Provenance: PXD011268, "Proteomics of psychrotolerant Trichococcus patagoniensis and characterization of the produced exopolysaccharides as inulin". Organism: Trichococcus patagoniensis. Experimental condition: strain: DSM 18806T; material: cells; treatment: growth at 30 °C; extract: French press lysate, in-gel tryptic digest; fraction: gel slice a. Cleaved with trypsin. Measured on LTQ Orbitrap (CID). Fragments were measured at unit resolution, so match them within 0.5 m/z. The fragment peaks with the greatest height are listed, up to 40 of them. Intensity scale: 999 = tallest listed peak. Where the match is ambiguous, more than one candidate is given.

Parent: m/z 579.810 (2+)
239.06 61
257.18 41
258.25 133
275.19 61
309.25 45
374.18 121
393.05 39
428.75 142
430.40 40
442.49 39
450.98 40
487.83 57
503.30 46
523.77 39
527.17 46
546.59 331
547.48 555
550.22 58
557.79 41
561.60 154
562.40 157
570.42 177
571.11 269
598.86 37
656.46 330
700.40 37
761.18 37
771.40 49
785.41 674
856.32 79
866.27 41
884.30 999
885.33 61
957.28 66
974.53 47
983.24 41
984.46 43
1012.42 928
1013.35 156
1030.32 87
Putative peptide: ALGREEEVQK, probability 99%
PTMs: none | Molecular formula: C48H83N15O18 | Calculated monoisotopic mass: 1157.6041 Da | Explained intensity: 62% | From protein: Formate acetyltransferase (C8U37_10827, A0A2T5IKY9) | Residues: 661-670 | Organism: Trichococcus patagoniensis | Precursor neutral mass: 1157.605 Da | Order not shown by the fragments: A1-L2, G3-E5
What each peak is:
239.06 61 ?
257.18 41 y2-H2O
258.25 133 y2-NH3
275.19 61 y2
309.25 45 ?
374.18 121 y3
393.05 39 ?
428.75 142 ?
430.40 40 ?
442.49 39 ?
450.98 40 ?
487.83 57 y8++
503.30 46 y4
523.77 39 ?
527.17 46 b5
546.59 331 ?
547.48 555 ?
550.22 58 ?
557.79 41 ?
561.60 154 ?
562.40 157 ?
570.42 177 ?
571.11 269 p-H2O++
598.86 37 ?
656.46 330 b6
700.40 37 ?
761.18 37 ?
771.40 49 ?
785.41 674 b7
856.32 79 ?
866.27 41 ?
884.30 999 b8
885.33 61 b8 M+1
957.28 66 ?
974.53 47 y8
983.24 41 ?
984.46 43 ?
1012.42 928 b9
1013.35 156 b9 M+1
1030.32 87 ?